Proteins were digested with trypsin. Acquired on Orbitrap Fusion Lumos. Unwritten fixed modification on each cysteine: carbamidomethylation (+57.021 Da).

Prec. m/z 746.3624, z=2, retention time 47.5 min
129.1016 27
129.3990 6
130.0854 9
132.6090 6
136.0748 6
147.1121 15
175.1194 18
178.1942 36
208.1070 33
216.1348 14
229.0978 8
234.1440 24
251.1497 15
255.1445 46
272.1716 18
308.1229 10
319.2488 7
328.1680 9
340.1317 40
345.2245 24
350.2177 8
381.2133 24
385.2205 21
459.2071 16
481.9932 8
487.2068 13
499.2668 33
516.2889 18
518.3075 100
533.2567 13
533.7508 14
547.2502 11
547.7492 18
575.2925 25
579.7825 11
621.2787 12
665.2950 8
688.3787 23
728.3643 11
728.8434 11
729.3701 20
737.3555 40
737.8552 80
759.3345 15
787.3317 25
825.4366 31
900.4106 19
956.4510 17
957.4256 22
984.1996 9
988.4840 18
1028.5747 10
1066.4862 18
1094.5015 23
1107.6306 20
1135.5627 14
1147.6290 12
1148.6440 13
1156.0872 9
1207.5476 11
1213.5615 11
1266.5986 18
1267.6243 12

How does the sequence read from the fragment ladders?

Given a precursor m/z of 746.3624 and a charge of 2+, the neutral mass equals 1490.710 Da.

y ions in order from the C-terminus, measured from water plus a proton (19.018):
y1 147.1121: +128.0943 = K
y2 234.1440: +87.0319 = S
y3 381.2133: +147.0693 = F
y5 575.2925: +194.0792 = a mass that would fit G + H
y6 688.3787: +113.0862 = L/I
y7 825.4366: +137.0579 = H
y8 988.4840: +163.0474 = Y
y9 1135.5627: +147.0787 = F
y10 1266.5986: +131.0359 = M
Gap between the last y ion and the whole peptide (MH+): 225.12 = a mass that would fit P + Q

From these steps alone: <225.12>MFYHL<194.0792>FSK. Any L could be I.

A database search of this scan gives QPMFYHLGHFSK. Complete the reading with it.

- QP: calculated 225.111, observed 225.12
- GH: calculated 194.080, observed 194.0792
The whole peptide comes to 1490.713 Da, against 1490.710 measured.

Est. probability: 99%
Explained peaks: 129.1016 y1-H2O; 130.0854 y1-NH3; 136.0748 imm Y; 147.1121 y1; 208.1070 b2-H2O; 216.1348 y2-H2O; 229.0978 internal-PM; 234.1440 y2; 251.1497 internal-HL; 340.1317 b3-NH3; 381.2133 y3; 487.2068 b4-NH3; 547.2502 b9-H2O++; 547.7492 b9-NH3++; 575.2925 y5; 621.2787 b10-NH3++; 688.3787 y6; 737.3555 precursor-H2O++; 737.8552 precursor-NH3++; 787.3317 b6-NH3; 825.4366 y7; 900.4106 b7-NH3; 956.4510 b8-H2O; 957.4256 b8-NH3; 988.4840 y8; 1094.5015 b9-NH3; 1135.5627 y9; 1266.5986 y10